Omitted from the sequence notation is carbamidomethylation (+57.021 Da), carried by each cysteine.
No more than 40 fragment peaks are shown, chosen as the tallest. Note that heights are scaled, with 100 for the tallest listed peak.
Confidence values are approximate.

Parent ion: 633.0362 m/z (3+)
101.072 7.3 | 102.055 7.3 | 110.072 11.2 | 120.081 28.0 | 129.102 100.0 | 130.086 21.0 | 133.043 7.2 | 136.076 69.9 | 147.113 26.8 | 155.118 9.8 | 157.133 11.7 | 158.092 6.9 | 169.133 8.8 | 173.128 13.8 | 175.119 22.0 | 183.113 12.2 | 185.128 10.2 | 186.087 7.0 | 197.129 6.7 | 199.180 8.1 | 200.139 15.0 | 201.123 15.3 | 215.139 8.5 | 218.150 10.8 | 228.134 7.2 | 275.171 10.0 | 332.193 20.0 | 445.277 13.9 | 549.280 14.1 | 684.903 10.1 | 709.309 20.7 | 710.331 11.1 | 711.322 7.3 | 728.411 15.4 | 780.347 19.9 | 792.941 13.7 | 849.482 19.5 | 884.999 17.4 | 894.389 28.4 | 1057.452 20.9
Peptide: KALESPERPFLAILGGAK [almost certain, 99%]
Modified residues: none; Monoisotopic mass: 1896.0833 Da; Backbone bonds with an ion: 9 of 17; Source protein: Phosphoglycerate kinase 1 (PGK1, P00558); Residues: 199-216
Assigned peaks:
101.072 7.3 n/a | 102.055 7.3 imm. E | 110.072 11.2 n/a | 120.081 28.0 imm. F | 129.102 100.0 y1-H2O | 130.086 21.0 y1-NH3 | 133.043 7.2 n/a | 136.076 69.9 n/a | 147.113 26.8 y1 | 155.118 9.8 n/a | 157.133 11.7 n/a | 158.092 6.9 n/a | 169.133 8.8 n/a | 173.128 13.8 n/a | 175.119 22.0 n/a | 183.113 12.2 b2-NH3 | 185.128 10.2 n/a | 186.087 7.0 int. GGA | 197.129 6.7 n/a | 199.180 8.1 n/a | 200.139 15.0 b2 | 201.123 15.3 y2-NH3 | 215.139 8.5 n/a | 218.150 10.8 y2 | 228.134 7.2 int. LGG | 275.171 10.0 y3 | 332.193 20.0 y4 | 445.277 13.9 y5 | 549.280 14.1 n/a | 684.903 10.1 y13(2+) | 709.309 20.7 n/a | 710.331 11.1 n/a | 711.322 7.3 n/a | 728.411 15.4 n/a | 780.347 19.9 n/a | 792.941 13.7 y15(2+) | 849.482 19.5 y16(2+) | 884.999 17.4 y17(2+) | 894.389 28.4 n/a | 1057.452 20.9 n/a

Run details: Sampled organism(s): Homo sapiens. Recorded for this sample: material: peripheral blood mononuclear cells; treatment: inflammatory stimulation; extract: cytoplasmic protein fraction; method: Q Exactive, shotgun LC-MS/MS. The peptide ions were fragmented by HCD.